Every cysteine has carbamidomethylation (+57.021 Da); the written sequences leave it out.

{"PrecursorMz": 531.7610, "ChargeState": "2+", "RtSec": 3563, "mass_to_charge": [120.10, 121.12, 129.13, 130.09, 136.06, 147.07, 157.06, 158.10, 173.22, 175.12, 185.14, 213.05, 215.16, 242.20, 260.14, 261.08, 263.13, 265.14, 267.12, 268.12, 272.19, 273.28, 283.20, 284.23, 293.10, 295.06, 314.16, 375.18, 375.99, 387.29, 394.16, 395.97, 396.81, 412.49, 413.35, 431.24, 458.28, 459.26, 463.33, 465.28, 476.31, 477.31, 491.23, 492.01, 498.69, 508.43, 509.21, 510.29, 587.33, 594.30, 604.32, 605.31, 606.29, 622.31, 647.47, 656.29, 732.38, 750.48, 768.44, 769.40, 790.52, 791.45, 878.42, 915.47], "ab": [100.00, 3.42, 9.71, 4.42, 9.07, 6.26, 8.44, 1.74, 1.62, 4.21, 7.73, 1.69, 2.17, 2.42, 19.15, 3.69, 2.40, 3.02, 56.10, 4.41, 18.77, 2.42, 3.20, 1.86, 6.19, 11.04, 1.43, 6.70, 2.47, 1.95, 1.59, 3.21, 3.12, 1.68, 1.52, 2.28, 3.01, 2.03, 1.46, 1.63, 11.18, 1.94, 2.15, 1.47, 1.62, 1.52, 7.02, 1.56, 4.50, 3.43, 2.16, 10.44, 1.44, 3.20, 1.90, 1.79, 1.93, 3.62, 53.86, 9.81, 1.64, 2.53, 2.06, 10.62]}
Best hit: FFYETDLK - 99%
PTMs: none
Theoretical neutral mass: 1061.5070 Da
Precursor error: +0.5 ppm
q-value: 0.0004
Observed mass: 1061.507 Da
Fragment assignments:
m/z 129.13: y1-H2O
m/z 136.06: imm Y
m/z 147.07: y1
m/z 242.20: y2-H2O
m/z 260.14: y2
m/z 267.12: a2
m/z 295.06: b2
m/z 375.18: y3
m/z 476.31: y4
m/z 477.31: y4 M+1
m/z 605.31: y5
m/z 606.29: y5 M+1
m/z 768.44: y6
m/z 769.40: y6 M+1
m/z 915.47: y7

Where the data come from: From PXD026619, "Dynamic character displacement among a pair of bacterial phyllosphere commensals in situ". Organisms in this study: Rhizobium sp. Leaf68 and Sphingomonas sp. Leaf257. For digestion, trypsin was used. How were the spectra acquired? On Orbitrap Fusion, using HCD. Fragment m/z values are accurate only to about 0.5.